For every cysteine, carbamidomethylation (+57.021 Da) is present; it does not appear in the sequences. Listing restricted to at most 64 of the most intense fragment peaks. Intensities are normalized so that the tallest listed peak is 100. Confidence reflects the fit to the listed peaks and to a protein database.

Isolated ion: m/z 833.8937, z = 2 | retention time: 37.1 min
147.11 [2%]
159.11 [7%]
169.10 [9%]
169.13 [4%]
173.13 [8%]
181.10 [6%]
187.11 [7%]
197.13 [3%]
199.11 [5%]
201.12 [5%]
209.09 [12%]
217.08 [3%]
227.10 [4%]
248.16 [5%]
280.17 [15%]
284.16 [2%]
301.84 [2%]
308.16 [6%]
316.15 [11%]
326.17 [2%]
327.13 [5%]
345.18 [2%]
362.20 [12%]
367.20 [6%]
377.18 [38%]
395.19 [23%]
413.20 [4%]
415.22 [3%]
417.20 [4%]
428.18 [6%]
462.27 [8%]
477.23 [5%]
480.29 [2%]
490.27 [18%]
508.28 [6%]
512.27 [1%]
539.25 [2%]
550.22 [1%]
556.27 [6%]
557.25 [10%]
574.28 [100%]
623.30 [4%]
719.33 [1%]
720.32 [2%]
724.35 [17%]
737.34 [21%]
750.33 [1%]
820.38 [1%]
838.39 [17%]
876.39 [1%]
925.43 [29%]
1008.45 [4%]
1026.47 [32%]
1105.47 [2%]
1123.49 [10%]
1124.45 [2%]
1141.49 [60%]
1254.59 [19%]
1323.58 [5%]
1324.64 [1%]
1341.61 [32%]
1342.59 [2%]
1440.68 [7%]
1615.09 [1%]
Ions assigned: [(147.11, "y1 +K"), (248.16, "y2 +T"), (362.20, "y3 +N"), (477.23, "y4 +D"), (574.28, "y5 +P"), (737.34, "y6 +Y"), (838.39, "y7 +T"), (925.43, "y8 +S"), (1026.47, "y9 +T"), (1141.49, "y10 +D"), (1254.59, "y11 +L"), (1341.61, "y12 +S"), (1440.68, "y13 +V"), (227.10, "b2 +EP"), (326.17, "b3 +V"), (413.20, "b4 +S"), (345.18, "y3-NH3"), (556.27, "y5-H2O"), (557.25, "y5-NH3"), (719.33, "y6-H2O"), (720.32, "y6-NH3"), (820.38, "y7-H2O"), (1008.45, "y9-H2O"), (1123.49, "y10-H2O"), (209.09, "b2-H2O"), (308.16, "b3-H2O"), (395.19, "b4-H2O"), (508.28, "b5-H2O"), (623.30, "b6-H2O"), (724.35, "b7-H2O"), (199.11, "a2"), (159.11, "int(VS-CO)"), (169.10, "int(VS-H2O)"), (169.13, "int(PV-CO)"), (173.13, "int(SL-CO)"), (187.11, "int(VS)"), (197.13, "int(PV)"), (201.12, "int(SL)"), (217.08, "int(DT)"), (284.16, "int(PVS)"), (316.15, "int(SLD)"), (327.13, "int(PDN)"), (415.22, "int(VSLD)"), (417.20, "int(SLDT)"), (428.18, "int(PDNT)"), (512.27, "int(PVSLD)")]
Best match: EPVSLDTSTYPDNTK
How sure: firm
Mods: none
Monoisotopic mass: 1665.7734 Da
Precursor mass error: -0.3 ppm
Intensity explained: 83%
Backbone bonds with an ion: 13 of 14
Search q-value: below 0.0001
Source protein: D-serine dehydratase-like domain-containing protein (SMACR_05804, A0A8S8ZMR6)
Position in protein: 373-387
Order not fixed by the main ion series: E1-P2

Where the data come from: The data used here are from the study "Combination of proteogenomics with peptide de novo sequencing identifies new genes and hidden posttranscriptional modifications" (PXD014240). Sample source (organism): Sordaria macrospora. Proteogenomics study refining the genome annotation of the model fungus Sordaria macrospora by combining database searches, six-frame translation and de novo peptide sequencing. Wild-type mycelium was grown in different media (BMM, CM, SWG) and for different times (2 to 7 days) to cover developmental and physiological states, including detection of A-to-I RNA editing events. Recorded for this sample: strain: R19027 (wild type); genotype: wild type; genome: PRJNA391581; material: mycelium; time: 7 days; medium: BMM liquid medium; method: trypsin digestion, pH 8. enzyme=trypsin.